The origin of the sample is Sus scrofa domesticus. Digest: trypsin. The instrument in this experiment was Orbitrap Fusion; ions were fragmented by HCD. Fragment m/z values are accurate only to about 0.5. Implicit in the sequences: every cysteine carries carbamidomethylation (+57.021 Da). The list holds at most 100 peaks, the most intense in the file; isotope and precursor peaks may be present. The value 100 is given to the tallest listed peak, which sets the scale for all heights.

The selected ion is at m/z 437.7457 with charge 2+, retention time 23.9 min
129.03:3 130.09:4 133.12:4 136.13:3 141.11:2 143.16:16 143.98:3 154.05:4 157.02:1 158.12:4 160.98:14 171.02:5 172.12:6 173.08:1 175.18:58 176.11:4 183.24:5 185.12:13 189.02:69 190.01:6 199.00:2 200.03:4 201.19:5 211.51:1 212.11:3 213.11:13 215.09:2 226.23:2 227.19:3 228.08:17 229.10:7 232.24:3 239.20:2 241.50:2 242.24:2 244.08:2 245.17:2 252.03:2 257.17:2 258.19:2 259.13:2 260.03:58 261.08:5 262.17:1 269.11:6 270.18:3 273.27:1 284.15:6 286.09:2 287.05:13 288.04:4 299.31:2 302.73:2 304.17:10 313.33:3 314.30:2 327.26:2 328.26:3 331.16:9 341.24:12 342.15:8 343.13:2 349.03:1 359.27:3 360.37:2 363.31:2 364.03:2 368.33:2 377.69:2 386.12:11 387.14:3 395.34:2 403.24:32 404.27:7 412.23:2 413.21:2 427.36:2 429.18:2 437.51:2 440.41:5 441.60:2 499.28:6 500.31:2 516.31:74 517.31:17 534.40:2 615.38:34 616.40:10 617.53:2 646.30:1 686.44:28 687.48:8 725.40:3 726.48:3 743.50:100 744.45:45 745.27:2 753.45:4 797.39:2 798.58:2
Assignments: 175.18 (y1) | 304.17 (y2) | 403.24 (y3) | 516.31 (y4) | 615.38 (y5) | 686.44 (y6) | 743.50 (y7) | 189.02 (b2) | 260.03 (b3) | 359.27 (b4) | 158.12 (y1-NH3) | 287.05 (y2-NH3) | 386.12 (y3-NH3) | 499.28 (y4-NH3) | 725.40 (y7-H2O) | 171.02 (b2-H2O) | 341.24 (b4-H2O) | 160.98 (a2) | 331.16 (a4) | 387.14 (y3-NH3 iso1) | 404.27 (y3 iso1) | 500.31 (y4-NH3 iso1) | 517.31 (y4 iso1) | 616.40 (y5 iso1) | 687.48 (y6 iso1) | 744.45 (y7 iso1)
Best hit: MGAVLVER, almost certain
Chemical formula: C37H67N11O11S; Theoretical neutral mass: 873.4742 Da; Intensity explained: 71%; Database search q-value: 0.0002; Neutral mass: 873.477 Da; Order taken from the database: none